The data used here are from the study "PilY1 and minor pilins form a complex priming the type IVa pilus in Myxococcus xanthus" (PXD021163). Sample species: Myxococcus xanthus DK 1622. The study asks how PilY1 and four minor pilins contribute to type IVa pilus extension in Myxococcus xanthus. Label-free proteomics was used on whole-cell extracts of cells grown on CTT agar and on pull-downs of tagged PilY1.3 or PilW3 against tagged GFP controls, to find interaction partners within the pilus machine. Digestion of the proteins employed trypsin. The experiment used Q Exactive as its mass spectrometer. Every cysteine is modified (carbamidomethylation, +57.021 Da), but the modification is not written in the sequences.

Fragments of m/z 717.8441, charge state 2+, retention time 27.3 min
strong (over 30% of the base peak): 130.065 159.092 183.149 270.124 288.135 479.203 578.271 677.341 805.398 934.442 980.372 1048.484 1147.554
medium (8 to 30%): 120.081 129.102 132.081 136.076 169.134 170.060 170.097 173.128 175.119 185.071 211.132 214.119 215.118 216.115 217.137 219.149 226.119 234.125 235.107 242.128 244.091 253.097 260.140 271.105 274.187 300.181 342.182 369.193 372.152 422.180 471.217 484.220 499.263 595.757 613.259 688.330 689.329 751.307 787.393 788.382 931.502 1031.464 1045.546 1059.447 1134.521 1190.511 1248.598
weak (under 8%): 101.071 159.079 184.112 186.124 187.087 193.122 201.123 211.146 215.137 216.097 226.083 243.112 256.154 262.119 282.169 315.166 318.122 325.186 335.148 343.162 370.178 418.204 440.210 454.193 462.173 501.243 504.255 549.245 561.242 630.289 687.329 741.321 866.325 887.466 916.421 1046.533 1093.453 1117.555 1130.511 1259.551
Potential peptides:
- WTVNEQVVGSCR - 0.99
PTMs: only the fixed ones
Calculated monoisotopic mass: 1433.6721 Da
Error: +1.0 ppm
Backbone bonds with an ion: 11 of 11
Neutral mass: 1433.674 Da
Order not shown by the fragments: none
Fragment annotation: y1 (175.119), y2 (335.148), y3 (422.180), y4 (479.203), y5 (578.271), y6 (677.341), y7 (805.398), y8 (934.442), y9 (1048.484), y10 (1147.554), y11 (1248.598), b2 (288.135), b4 (501.243), b5 (630.289), y2-NH3 (318.122), y4-NH3 (462.173), y5-NH3 (561.242), y7-H2O (787.393), y9-NH3 (1031.464), b2-H2O (270.124), b3-H2O (369.193), b4-NH3 (484.220), b5-NH3 (613.259), b6-NH3 (741.321), a2 (260.140), internal-TV-CO (173.128), internal-VN-CO (186.124), internal-TV (201.123), internal-VN (214.119), internal-NE-CO (216.097), internal-NE-H2O (226.083), internal-NE (244.091), internal-TVN (315.166), internal-VNE (343.162), internal-NEQ (372.152), internal-VNEQ (471.217), imm(Q) (101.071), imm(W) (159.092)
Likely co-fragmented peptide: LMPINDSDMGGER [z=2] - b3 (342.182), y4 (418.204), y5 (549.245), y7 (751.307), y8 (866.325), y9 (980.372), y10 (1093.453), y11 (1190.511)